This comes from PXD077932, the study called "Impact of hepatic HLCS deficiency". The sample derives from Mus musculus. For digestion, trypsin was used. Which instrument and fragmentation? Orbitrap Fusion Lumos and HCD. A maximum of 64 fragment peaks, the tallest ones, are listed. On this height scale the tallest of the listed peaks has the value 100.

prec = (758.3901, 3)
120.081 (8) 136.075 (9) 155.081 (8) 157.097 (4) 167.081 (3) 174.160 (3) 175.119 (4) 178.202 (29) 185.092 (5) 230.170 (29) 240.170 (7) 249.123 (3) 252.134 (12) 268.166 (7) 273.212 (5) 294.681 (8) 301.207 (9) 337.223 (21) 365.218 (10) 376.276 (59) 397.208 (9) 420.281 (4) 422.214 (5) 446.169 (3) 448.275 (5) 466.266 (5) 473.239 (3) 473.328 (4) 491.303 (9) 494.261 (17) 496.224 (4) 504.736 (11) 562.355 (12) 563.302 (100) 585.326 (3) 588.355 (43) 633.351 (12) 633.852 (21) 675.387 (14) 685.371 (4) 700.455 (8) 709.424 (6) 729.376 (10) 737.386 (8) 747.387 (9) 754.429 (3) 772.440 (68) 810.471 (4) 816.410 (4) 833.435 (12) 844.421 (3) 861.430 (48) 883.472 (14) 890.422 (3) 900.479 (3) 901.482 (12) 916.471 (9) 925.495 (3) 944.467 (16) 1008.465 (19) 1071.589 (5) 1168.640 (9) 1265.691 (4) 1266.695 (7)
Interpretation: [TMT6plex]-AFDPSNM[Oxidation]PPGIEPSPDK[TMT6plex] (0.99)
Formula: C95[13C]8H159N21[15N]2O32S
Mass error: +1.5 ppm
Neutral mass: 2272.148 Da
Residues whose order the peaks leave open: P4-S5, G10-I11
Explained peaks: 120.081 immonium F | 155.081 internal PG | 157.097 internal PS-CO | 167.081 internal PS-H2O | 185.092 internal PS | 230.170 whole tag | 252.134 internal PPG | 268.166 internal PGI | 273.212 a1 | 294.681 y3²⁺ | 301.207 b1 | 365.218 internal PPGI | 376.276 y1 | 397.208 internal PGIE | 420.281 a2 | 446.169 internal PSNM[Oxidation] | 448.275 b2 | 491.303 y2 | 494.261 internal PPGIE | 563.302 b3 | 588.355 y3 | 633.351 y10²⁺ | 675.387 y4 | 729.376 b5-H2O | 747.387 b5 | 754.429 y5-H2O | 772.440 y5 | 833.435 a6 | 861.430 b6 | 883.472 y6-H2O | 901.482 y6 | 944.467 b7-CH4SO | 1008.465 b7 | 1071.589 y8 | 1168.640 y9 | 1265.691 y10